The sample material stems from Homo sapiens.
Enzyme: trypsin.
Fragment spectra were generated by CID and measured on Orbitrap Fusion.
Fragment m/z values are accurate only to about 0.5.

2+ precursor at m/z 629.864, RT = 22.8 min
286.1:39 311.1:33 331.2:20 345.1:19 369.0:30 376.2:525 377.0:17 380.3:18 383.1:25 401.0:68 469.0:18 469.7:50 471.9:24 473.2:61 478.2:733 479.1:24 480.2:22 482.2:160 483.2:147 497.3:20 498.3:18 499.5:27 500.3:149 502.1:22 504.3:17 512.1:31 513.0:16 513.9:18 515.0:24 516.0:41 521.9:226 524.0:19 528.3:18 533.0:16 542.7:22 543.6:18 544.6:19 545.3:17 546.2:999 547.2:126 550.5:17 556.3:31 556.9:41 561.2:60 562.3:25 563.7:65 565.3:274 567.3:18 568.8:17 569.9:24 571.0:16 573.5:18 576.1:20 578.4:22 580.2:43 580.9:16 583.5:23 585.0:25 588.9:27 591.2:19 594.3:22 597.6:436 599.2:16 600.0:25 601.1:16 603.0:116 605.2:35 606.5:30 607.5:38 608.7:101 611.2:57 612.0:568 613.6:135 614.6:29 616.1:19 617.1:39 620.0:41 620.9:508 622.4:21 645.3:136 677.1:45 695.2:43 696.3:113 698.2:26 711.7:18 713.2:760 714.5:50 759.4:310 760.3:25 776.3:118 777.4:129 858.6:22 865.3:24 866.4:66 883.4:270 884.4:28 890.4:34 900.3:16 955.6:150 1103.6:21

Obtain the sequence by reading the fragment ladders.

The neutral mass calculated from the precursor m/z 629.864 and charge 2+ is 1257.713 Da.

The y-ion series, read from the C-terminus, with a start of 19.018 (water plus a proton):
y1 376.2: +357.2 = K(+229.16)
y ion 546.2: +170.0 = a gap that may be A + V, or G + L/I (this step gives no order)
y ion 645.3: +99.1 = V
y ion 759.4: +114.1 = N
y ion 955.6: +196.2 = a gap that may be P + V (this step gives no order)
From the final y ion to the full peptide (MH+): 303.1 = a gap that may be F + R, or M(+15.99) + R (this step gives no order)

b ladder, read from the N-terminal end, beginning with a proton (1.007):
b ion 401.0: +400.0 = a gap of unknown composition
b ion 713.2: +312.2 = perhaps R + R
b ion 883.4: +170.2 = a gap that may be A + V, or G + L/I (this step gives no order)
From the end of the b ladder to the whole peptide (MH+, less water): 357.3 = K(+229.16)

Given the precursor mass, the b ion at 401.0 and the y ion at 955.6 break bonds that are 96.9 apart: P
Given the precursor mass, the b ion at 401.0 and the y ion at 759.4 break bonds that are 99.3 apart: V

Together the steps give {303.1}PVNV{170.2}K[TMT6plex], with each open stretch written as its mass.

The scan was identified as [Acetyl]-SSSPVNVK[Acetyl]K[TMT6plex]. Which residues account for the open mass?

303.1 Da is [Acetyl]-SSS, whose residues add up to 303.107.
170.2 Da is K[Acetyl], whose residues add up to 170.106.
Whole peptide: calculated 1257.713 Da, measured 1257.713.

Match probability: 99%
Labelled peaks:
m/z 376.2: y1+
m/z 377.0: y1+ M+1
m/z 383.1: b4-H2O+
m/z 401.0: b4+
m/z 478.2: y6++
m/z 482.2: b5-H2O+
m/z 521.9: y7++
m/z 546.2: y2+
m/z 547.2: y2+ M+1
m/z 565.3: y8++
m/z 620.9: p-H2O++
m/z 645.3: y3+
m/z 695.2: b7-H2O+
m/z 696.3: b7-NH3+
m/z 713.2: b7+
m/z 759.4: y4+
m/z 760.3: y4+ M+1
m/z 865.3: b8-H2O+
m/z 866.4: b8-NH3+
m/z 883.4: b8+
m/z 884.4: b8+ M+1
m/z 955.6: y6+